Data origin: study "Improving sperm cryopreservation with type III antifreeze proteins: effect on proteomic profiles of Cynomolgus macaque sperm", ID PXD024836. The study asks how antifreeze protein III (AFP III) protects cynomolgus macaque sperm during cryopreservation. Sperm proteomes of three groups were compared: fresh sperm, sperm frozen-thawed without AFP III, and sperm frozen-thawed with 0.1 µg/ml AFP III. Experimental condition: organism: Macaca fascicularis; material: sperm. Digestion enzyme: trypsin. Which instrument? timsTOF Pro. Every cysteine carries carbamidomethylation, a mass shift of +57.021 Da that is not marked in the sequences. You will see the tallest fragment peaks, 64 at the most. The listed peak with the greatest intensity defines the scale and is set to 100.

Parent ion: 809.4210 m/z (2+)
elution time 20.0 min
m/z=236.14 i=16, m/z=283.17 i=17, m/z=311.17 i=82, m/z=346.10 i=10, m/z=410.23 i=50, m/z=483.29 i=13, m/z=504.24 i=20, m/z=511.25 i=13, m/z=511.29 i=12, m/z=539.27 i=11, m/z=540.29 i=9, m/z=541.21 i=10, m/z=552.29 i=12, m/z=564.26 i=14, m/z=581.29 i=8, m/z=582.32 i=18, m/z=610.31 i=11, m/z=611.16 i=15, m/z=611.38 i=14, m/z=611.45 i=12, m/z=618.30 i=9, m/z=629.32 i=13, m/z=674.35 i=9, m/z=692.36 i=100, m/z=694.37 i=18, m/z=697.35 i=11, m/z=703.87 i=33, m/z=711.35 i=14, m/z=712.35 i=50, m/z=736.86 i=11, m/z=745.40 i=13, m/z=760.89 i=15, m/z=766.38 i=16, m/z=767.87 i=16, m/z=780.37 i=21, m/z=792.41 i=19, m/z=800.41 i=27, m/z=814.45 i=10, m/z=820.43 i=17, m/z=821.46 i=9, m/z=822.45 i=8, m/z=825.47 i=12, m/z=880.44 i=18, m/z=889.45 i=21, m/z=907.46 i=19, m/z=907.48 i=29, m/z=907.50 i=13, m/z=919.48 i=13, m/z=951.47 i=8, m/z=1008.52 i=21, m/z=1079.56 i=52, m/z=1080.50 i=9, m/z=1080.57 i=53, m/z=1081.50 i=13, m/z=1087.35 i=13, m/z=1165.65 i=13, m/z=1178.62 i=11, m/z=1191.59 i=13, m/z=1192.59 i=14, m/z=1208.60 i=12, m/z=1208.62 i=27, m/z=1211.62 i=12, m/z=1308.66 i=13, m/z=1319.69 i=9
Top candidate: PNVVEATSKPGLYDK, 99%
Modified residues: none; Elemental formula: C72H116N18O24; Peptide ends: one end was not made by the enzyme; Residues whose order the peaks leave open: P10-G11, L12-K15
Fragment assignments: 283.17 a_3; 311.17 b_3; 410.23 b_4; 539.27 b_5; 540.29 y_10^2+; 582.32 a_6; 610.31 b_6; 674.35 y_6-H2O; 692.36 y_6; 703.87 y_13^2+; 711.35 b_7; 760.89 y_14^2+; 780.37 b_8-H2O; 800.41 precursor-H2O^2+; 820.43 y_7; 889.45 y_8-H2O; 907.48 y_8; 1008.52 y_9; 1079.56 y_10; 1080.57 b_11; 1191.59 y_11-NH3; 1192.59 y_11-NH3 13C; 1208.62 y_11